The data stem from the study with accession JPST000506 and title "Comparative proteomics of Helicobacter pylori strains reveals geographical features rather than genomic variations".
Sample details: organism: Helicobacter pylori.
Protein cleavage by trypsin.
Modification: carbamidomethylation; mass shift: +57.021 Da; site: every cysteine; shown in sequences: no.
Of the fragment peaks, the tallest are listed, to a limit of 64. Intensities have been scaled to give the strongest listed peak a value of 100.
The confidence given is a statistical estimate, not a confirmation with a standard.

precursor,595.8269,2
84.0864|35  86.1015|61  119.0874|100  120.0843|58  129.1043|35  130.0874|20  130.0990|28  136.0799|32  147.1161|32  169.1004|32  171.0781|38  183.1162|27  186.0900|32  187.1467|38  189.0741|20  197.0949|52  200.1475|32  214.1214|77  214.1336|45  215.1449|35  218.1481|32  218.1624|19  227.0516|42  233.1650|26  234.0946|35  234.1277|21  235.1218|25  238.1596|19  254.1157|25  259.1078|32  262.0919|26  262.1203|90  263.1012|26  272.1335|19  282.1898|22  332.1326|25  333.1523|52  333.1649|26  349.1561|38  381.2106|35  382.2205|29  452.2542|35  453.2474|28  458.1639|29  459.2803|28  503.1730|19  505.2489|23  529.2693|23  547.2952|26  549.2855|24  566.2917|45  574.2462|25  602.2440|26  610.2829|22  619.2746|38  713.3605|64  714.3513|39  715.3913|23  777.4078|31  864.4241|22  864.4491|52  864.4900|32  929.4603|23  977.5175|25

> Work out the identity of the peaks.
147.1161 is y1, 459.2803 is y4, 777.4078 is y7, 864.4491 is y8, 977.5175 is y9, 214.1214 is b2, 130.0874 is y1-NH3, 197.0949 is b2-NH3, 453.2474 is b5-H2O, 714.3513 is b7-H2O

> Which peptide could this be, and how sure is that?
VNISGNFNVVK
Assignment confidence: secure, 99%
Could also be: none